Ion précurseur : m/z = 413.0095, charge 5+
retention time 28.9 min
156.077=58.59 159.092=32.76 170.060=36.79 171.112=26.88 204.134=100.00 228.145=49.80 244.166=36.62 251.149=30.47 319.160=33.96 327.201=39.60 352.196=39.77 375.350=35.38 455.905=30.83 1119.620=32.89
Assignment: WDEIKPQVHHVEFPDGK
ID confidence: low
Neutral mass: 2060.011 Da
Assigned peaks: 204.134 [y_2], 319.160 [y_3], 159.092 [immonium W]

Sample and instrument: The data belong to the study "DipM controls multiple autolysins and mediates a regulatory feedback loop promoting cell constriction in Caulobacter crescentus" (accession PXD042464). This one is from Caulobacter vibrioides. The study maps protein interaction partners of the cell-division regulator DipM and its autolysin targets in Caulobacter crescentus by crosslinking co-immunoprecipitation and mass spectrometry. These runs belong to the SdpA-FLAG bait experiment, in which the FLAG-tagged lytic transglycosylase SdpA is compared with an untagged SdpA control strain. Experimental condition: strain: NA1000 derivative; material: cells; extract: anti-FLAG co-immunoprecipitation after formaldehyde crosslinking. The enzyme used for digestion was trypsin. Setup: Q Exactive Plus, HCD.